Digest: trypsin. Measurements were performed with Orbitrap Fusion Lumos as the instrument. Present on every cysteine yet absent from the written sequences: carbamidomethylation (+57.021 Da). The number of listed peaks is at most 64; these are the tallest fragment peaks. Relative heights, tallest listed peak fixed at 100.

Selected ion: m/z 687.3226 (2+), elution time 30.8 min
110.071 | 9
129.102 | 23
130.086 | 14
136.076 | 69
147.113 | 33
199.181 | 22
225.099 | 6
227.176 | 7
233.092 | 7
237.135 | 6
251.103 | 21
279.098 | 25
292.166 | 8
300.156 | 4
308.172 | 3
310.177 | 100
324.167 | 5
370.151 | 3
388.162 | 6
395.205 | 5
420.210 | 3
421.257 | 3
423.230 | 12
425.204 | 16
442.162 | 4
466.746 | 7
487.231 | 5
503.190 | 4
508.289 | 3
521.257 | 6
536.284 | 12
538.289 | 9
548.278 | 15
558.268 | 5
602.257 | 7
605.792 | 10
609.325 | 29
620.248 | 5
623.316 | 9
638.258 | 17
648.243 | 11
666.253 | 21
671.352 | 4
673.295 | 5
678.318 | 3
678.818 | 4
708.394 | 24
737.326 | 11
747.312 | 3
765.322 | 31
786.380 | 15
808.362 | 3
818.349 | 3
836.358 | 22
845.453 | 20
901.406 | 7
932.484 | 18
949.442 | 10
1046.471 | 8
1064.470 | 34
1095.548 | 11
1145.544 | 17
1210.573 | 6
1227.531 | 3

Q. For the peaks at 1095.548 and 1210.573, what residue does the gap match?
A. A difference of 115.025 is observed; it matches aspartate (D), residue mass 115.027.

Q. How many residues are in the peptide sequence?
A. The peptide has 11 residues.

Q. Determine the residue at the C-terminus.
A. K (lysine).

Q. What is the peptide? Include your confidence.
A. YDYSHVAIDYK (near certain, 99%)

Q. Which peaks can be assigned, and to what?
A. 147.113 -> y_1; 310.177 -> y_2; 425.204 -> y_3; 538.289 -> y_4; 609.325 -> y_5; 708.394 -> y_6; 845.453 -> y_7; 423.230 -> y_7^2+; 932.484 -> y_8; 466.746 -> y_8^2+; 1095.548 -> y_9; 548.278 -> y_9^2+; 1210.573 -> y_10; 605.792 -> y_10^2+; 279.098 -> b_2; 442.162 -> b_3; 666.253 -> b_5; 765.322 -> b_6; 836.358 -> b_7; 949.442 -> b_8; 1064.470 -> b_9; 1227.531 -> b_10; 129.102 -> y_1-H2O; 130.086 -> y_1-NH3; 292.166 -> y_2-H2O; 521.257 -> y_4-NH3; 648.243 -> b_5-H2O; 747.312 -> b_6-H2O; 818.349 -> b_7-H2O; 251.103 -> a_2; 638.258 -> a_5; 737.326 -> a_6; 808.362 -> a_7; 678.318 -> prec-H2O^2+; 225.099 -> int SH; 237.135 -> int HV; 300.156 -> int AID; 308.172 -> int HVA; 324.167 -> int SHV; 370.151 -> int YSH-H2O; 388.162 -> int YSH; 395.205 -> int SHVA; 421.257 -> int HVAI; 487.231 -> int YSHV; 503.190 -> int DYSH; 110.071 -> imm H; 136.076 -> imm Y; 678.818 -> prec-H2O^2+ 13C

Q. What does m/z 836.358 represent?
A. That's b_7 at m/z 836.358, in other words the first 7 residues (YDYSHVA), charge 1+.

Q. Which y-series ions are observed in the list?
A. y1, y2, y3, y4, y5, y6, y7, y8, y9 and y10.